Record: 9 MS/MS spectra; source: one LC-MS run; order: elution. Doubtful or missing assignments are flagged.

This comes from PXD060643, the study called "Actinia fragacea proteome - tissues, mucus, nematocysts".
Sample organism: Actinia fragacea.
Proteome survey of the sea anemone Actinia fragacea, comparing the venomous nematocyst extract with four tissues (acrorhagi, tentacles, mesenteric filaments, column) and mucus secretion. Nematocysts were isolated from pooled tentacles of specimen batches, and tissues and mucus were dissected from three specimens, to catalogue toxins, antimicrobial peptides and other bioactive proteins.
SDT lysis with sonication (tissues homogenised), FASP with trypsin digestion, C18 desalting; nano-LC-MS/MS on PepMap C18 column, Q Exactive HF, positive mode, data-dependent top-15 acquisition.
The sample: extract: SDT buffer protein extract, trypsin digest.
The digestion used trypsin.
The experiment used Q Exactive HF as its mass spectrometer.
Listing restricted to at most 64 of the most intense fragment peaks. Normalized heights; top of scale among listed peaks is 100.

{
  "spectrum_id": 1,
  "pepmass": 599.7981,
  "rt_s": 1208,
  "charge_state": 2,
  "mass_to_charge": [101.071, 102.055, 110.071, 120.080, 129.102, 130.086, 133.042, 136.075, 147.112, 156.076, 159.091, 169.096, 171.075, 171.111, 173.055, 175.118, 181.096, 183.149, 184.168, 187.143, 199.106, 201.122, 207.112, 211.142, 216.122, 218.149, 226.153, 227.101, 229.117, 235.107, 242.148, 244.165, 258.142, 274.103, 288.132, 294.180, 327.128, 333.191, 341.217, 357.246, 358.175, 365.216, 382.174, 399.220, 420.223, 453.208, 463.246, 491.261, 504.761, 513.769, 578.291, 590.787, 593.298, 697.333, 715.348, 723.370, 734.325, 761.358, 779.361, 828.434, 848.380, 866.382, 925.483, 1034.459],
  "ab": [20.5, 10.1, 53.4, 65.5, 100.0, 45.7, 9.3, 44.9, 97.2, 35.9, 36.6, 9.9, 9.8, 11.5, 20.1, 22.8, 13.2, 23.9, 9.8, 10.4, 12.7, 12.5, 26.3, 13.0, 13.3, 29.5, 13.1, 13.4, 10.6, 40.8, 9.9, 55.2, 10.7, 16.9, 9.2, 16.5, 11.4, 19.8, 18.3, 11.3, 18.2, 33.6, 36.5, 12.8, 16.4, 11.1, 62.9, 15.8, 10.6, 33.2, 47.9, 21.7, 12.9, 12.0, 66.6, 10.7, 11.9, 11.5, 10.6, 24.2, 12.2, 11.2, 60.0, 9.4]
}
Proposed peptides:
1. GDTPLHSASWK - very strong
Modifications: none
Mass error: +3.2 ppm
Ion assignments: 110.071: imm(H), 129.102: y1-H2O, 130.086: y1-NH3, 147.112: y1, 159.091: imm(W), 171.111: int(TP-CO), 173.055: b2, 181.096: int(TP-H2O), 183.149: int(PL-CO), 199.106: int(TP), 211.142: int(PL), 274.103: b3, 333.191: y2, 358.175: y6²⁺, 420.223: y3, 463.246: y8²⁺, 491.261: y4, 504.761: y9-H2O²⁺, 513.769: y9²⁺, 578.291: y5, 590.787: p-H2O²⁺, 593.298: int(PLHSAS), 697.333: y6-H2O, 715.348: y6, 761.358: b8-H2O, 779.361: b8, 828.434: y7, 848.380: b9-H2O, 925.483: y8, 1034.459: b10-H2O

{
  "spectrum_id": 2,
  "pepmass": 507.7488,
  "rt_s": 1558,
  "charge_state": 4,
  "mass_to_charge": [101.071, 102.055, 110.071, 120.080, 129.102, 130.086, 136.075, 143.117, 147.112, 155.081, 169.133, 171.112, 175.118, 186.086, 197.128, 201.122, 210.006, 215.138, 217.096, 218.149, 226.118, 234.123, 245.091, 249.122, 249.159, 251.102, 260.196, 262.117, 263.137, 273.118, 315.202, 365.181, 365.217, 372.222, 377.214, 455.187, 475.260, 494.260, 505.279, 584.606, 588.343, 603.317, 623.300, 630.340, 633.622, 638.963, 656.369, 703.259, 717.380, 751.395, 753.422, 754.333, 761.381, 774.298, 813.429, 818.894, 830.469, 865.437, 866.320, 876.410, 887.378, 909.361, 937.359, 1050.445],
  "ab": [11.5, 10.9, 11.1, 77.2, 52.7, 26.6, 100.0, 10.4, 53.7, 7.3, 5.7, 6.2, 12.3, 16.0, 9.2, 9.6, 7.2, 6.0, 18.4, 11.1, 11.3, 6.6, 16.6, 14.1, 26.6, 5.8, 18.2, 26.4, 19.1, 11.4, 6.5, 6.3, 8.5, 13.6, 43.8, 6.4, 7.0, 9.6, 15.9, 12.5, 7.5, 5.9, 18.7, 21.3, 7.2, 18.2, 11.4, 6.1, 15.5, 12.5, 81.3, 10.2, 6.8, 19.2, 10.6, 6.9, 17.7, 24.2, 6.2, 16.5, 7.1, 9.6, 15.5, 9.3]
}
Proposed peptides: none found

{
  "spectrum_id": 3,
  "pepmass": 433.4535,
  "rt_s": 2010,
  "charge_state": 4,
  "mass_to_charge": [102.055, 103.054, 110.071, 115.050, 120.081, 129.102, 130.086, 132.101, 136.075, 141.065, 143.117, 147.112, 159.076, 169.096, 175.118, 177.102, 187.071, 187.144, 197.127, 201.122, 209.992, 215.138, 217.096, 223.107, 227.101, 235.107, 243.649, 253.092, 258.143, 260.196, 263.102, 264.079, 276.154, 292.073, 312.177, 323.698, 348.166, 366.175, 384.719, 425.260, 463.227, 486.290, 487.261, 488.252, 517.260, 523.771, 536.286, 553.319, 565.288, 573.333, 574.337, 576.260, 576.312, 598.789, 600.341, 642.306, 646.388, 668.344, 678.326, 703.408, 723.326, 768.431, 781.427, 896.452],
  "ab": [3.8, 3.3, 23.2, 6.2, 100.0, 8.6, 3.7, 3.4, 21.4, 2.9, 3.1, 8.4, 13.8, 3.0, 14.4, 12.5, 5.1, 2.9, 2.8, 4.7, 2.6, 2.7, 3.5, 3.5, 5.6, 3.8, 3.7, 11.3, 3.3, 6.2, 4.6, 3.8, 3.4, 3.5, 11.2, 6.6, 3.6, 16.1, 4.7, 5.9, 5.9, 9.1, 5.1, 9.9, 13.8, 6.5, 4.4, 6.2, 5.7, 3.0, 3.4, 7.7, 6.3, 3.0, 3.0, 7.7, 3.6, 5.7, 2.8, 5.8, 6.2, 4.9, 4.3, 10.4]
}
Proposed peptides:
1. GGFDASYHDLDQIHR - very strong
Modifications: none
Mass error: +2.3 ppm
Ion assignments: 110.071: imm(H), 115.050: b2, 120.081: imm(F), 136.075: imm(Y), 141.065: int(AS-H2O), 159.076: int(AS), 175.118: y1, 187.071: int(DA), 235.107: int(FD-CO), 253.092: int(HD), 263.102: int(FD), 312.177: y2, 366.175: int(HDL), 425.260: y3, 517.260: y8²⁺, 536.286: y4-NH3, 553.319: y4, 598.789: y9²⁺, 642.306: y10²⁺, 668.344: y5, 781.427: y6, 896.452: y7

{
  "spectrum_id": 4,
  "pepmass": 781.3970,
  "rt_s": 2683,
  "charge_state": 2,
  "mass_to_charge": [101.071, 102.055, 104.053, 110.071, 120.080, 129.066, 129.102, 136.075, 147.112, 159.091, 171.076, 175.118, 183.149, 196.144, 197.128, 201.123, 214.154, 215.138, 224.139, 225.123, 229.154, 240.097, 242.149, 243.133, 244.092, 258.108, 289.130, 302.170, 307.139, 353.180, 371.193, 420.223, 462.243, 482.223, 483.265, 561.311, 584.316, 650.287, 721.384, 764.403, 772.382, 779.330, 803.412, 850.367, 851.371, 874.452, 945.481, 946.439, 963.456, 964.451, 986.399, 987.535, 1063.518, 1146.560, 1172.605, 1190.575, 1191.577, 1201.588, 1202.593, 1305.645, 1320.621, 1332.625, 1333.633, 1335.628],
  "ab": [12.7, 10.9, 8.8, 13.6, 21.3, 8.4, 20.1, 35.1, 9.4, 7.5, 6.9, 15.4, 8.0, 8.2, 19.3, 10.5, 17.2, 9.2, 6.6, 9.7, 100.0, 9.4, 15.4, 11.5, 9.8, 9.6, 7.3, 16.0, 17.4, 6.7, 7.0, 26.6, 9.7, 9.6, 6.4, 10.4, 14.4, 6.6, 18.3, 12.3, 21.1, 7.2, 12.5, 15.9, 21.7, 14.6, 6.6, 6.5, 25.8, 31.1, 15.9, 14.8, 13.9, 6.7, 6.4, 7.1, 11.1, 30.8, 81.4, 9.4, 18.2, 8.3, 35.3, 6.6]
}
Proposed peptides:
1. QIEQVLAESEQMR picked at isotope +1 - strong
Modifications: none
Ion assignments: 101.071: a1, 102.055: imm(E), 104.053: imm(M), 175.118: y1, 214.154: a2, 224.139: b2-H2O, 225.123: b2-NH3, 242.149: b2, 289.130: y2-NH3, 353.180: b3-H2O, 371.193: b3, 482.223: y8²⁺, 650.287: y5, 772.382: p-NH3²⁺, 779.330: y6, 850.367: y7, 851.371: y7+i, 946.439: y8-NH3, 963.456: y8, 964.451: y8+i, 1190.575: y10, 1191.577: y10+i

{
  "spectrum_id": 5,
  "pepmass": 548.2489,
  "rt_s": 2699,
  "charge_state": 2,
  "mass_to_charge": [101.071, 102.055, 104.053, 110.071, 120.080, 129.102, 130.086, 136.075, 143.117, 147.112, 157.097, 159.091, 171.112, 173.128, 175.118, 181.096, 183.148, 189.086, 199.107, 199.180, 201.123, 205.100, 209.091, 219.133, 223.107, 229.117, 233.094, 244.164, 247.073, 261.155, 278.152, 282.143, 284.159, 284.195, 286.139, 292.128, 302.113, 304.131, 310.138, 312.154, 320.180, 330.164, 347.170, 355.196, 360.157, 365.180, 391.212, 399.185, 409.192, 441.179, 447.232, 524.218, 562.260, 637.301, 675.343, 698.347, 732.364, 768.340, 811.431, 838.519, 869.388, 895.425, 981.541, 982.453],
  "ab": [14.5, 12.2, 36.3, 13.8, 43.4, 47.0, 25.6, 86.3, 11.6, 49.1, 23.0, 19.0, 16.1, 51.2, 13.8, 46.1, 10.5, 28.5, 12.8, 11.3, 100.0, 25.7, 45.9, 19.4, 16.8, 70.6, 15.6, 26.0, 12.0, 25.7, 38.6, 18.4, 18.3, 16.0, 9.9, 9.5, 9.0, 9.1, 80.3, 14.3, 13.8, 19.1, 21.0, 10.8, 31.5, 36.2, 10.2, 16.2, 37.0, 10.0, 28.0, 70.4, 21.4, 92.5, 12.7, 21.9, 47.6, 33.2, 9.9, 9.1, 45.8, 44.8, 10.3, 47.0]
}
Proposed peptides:
1. EPTMIDMMK - very strong
Modifications: none
Mass error: +2.0 ppm
Ion assignments: 102.055: a1, 104.053: imm(M), 129.102: y1-H2O, 130.086: y1-NH3, 147.112: y1, 199.107: a2, 209.091: b2-H2O, 278.152: y2, 310.138: b3-H2O, 360.157: int(MID), 409.192: y3, 441.179: b4-H2O, 524.218: y4, 637.301: y5, 768.340: y6, 869.388: y7

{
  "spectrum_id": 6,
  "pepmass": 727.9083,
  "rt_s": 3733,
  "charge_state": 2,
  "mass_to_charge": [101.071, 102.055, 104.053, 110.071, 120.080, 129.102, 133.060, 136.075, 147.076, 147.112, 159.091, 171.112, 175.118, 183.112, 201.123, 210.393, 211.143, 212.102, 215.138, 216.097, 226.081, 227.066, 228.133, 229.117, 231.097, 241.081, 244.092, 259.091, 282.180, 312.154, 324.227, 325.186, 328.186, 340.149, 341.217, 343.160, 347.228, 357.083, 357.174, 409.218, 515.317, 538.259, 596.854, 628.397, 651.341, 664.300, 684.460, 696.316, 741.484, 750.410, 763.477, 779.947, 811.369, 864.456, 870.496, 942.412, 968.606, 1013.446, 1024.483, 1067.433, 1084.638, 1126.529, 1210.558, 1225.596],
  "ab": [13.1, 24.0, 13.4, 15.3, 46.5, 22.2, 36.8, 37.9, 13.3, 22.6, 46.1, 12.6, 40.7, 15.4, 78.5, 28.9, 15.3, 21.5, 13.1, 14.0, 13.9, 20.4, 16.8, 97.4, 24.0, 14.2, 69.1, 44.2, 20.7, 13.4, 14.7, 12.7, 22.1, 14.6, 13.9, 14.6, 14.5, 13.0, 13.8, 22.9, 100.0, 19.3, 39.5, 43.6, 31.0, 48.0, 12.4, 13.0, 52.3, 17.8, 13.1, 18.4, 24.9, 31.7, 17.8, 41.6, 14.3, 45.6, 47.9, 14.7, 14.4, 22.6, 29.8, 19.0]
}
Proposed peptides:
1. EEVQ[Deamidated]NLILPAISK - strong
Modifications: deamidation on Q4
Mass error: -0.5 ppm
Ion assignments: 102.055: a1, 129.102: y1-H2O, 147.112: y1, 231.097: a2, 241.081: b2-H2O, 259.091: b2, 282.180: int(LPA), 324.227: int(ILP), 340.149: b3-H2O, 341.217: int(NLI), 343.160: int(VQ[Deamidated]N), 347.228: y3, 357.174: int(Q[Deamidated]NL), 515.317: y5, 628.397: y6, 696.316: b6-H2O, 741.484: y7, 968.606: y9

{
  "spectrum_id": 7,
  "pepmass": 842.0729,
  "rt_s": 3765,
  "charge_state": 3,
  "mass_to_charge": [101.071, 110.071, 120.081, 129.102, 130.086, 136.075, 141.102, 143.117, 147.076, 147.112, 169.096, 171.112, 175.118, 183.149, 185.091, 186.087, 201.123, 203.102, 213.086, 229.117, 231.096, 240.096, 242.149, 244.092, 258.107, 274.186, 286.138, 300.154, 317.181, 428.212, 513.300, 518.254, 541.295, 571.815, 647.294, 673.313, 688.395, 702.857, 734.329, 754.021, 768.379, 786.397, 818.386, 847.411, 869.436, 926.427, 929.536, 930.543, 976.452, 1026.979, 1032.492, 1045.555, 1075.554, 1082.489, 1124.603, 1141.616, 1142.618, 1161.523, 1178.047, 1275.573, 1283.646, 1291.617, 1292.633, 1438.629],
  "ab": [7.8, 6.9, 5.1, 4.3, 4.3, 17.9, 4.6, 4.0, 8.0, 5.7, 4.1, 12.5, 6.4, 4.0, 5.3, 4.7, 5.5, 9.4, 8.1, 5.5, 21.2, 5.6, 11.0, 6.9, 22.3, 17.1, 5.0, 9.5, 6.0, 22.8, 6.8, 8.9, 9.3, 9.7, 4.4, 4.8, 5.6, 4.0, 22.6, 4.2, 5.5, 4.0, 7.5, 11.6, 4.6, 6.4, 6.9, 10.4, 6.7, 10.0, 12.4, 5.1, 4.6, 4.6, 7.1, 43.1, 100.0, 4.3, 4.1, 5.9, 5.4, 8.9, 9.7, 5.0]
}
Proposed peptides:
1. TELQTTGEEMISESHYASELIR - strong
Modifications: none
Mass error: +6.7 ppm
Ion assignments: 101.071: imm(Q), 110.071: imm(H), 136.075: imm(Y), 175.118: y1, 203.102: a2, 213.086: b2-H2O, 231.096: b2, 513.300: y4-NH3, 688.395: y6, 702.857: y12²⁺, 768.379: y13²⁺, 976.452: y17²⁺, 1026.979: y18²⁺, 1075.554: y9, 1082.489: y19-NH3²⁺, 1291.617: y11

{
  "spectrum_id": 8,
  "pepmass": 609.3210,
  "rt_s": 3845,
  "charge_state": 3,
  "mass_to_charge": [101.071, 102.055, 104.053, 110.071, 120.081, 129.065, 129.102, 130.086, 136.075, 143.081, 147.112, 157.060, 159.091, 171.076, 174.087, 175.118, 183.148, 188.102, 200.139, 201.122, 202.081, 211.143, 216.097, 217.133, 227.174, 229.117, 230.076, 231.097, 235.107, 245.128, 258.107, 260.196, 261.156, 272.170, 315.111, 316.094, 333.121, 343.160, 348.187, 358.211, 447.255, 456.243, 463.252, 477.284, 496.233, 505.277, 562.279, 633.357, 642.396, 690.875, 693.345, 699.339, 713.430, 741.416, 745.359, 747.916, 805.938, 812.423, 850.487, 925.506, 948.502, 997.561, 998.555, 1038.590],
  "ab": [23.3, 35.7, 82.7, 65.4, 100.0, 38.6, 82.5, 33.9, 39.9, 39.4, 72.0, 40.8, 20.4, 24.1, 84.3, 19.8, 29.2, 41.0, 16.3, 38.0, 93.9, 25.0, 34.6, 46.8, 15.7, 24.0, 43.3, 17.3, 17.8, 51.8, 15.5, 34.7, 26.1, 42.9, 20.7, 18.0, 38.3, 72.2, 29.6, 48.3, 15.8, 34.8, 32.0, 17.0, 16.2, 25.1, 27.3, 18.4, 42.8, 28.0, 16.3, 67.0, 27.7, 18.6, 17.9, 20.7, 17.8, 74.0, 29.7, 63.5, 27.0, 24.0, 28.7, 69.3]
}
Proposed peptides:
1. NSMLDNILILHDVSNK - very strong
Modifications: none
Mass error: +0.4 ppm
Ion assignments: 104.053: imm(M), 110.071: imm(H), 129.102: y1-H2O, 130.086: y1-NH3, 147.112: y1, 174.087: a2, 202.081: b2, 261.156: y2, 315.111: b3-H2O, 316.094: b3-NH3, 333.121: b3, 343.160: int(LDN), 348.187: y3, 447.255: y4, 456.243: int(LDNI), 463.252: y8²⁺, 562.279: y5, 633.357: y11²⁺, 690.875: y12²⁺, 699.339: y6, 812.423: y7, 925.506: y8, 1038.590: y9

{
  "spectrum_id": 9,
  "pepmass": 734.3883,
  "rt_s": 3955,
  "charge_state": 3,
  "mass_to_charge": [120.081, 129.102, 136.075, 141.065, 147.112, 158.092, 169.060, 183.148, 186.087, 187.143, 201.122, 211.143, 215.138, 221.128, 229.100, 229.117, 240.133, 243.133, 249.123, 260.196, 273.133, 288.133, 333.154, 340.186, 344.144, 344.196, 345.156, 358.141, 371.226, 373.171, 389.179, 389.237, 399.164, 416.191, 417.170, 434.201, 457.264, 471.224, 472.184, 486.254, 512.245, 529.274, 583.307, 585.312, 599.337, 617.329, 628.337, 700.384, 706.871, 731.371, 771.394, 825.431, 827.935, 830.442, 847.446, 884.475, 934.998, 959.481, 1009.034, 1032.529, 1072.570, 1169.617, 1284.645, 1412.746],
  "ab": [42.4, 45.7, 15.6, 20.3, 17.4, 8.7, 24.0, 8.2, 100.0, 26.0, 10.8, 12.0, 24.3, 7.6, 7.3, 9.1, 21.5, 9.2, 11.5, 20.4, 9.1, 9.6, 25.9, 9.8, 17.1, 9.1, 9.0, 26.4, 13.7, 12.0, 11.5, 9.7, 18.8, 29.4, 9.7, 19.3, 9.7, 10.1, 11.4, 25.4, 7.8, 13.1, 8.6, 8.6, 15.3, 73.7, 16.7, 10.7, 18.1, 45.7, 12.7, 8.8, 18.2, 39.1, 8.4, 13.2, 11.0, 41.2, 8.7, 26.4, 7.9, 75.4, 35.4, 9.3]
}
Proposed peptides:
1. ANFTILEKDPLEVNPMEIK - very strong
Modifications: none
Mass error: -0.9 ppm
Ion assignments: 120.081: imm(F), 129.102: y1-H2O, 147.112: y1, 158.092: a2, 169.060: b2-NH3, 183.148: int(PL-CO), 186.087: b2, 187.143: int(TI-CO), 201.122: int(EV-CO), 211.143: int(PL), 215.138: int(TI), 221.128: int(FT-CO), 229.100: int(PM), 229.117: int(EV), 243.133: int(LE), 249.123: int(FT), 260.196: y2, 333.154: b3, 340.186: int(PLE), 358.141: int(PME), 371.226: y3-H2O, 373.171: int(EKD), 389.237: y3, 416.191: b4-H2O, 417.170: b4-NH3, 434.201: b4, 457.264: int(TILE), 471.224: int(PMEI), 472.184: int(NPME), 486.254: int(LEKD), 529.274: b5-H2O, 585.312: y10²⁺, 617.329: y5, 706.871: y12²⁺, 731.371: y6, 771.394: y13²⁺, 827.935: y14²⁺, 830.442: y7, 884.475: y15²⁺, 934.998: y16²⁺, 959.481: y8, 1032.529: b9, 1072.570: y9, 1169.617: y10, 1284.645: y11, 1412.746: y12